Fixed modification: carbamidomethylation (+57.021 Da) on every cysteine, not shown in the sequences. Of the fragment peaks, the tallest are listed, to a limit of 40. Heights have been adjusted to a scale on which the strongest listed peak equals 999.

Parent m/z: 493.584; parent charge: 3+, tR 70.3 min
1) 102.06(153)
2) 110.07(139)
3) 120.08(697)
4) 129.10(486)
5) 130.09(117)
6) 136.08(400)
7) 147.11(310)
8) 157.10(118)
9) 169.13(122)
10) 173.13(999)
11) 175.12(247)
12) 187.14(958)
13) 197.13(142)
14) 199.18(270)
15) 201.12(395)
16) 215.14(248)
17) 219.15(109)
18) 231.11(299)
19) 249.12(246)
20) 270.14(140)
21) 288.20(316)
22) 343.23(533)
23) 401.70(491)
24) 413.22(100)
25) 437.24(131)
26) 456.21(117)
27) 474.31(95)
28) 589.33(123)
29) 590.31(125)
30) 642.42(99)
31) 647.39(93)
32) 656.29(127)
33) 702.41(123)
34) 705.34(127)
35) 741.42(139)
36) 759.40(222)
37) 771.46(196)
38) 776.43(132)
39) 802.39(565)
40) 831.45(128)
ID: EFSISIPDDKAEK
Match probability: 90%
Other contenders: none close
Chemical formula: C65H103N15O24; Calculated mass: 1477.7300 Da; Matched intensity: 34%; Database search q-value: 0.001; Order not fixed by the main ion series: E1-I6, D9-E12
Peak annotations:
mz,ion
120.08,imm F
802.39,y7
401.70,y7^2+
129.10,y1-18
147.11,y1
249.12,a2
102.06,a1
656.29,int(PDDKAE)
705.34,y6
590.31,y5
456.21,int(PDDK)
130.09,y1-17

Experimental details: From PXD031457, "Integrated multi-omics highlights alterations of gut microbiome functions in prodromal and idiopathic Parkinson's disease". The sample: organism: human gut metagenome; material: feces. The digestion used trypsin. Instrument: Q Exactive HF.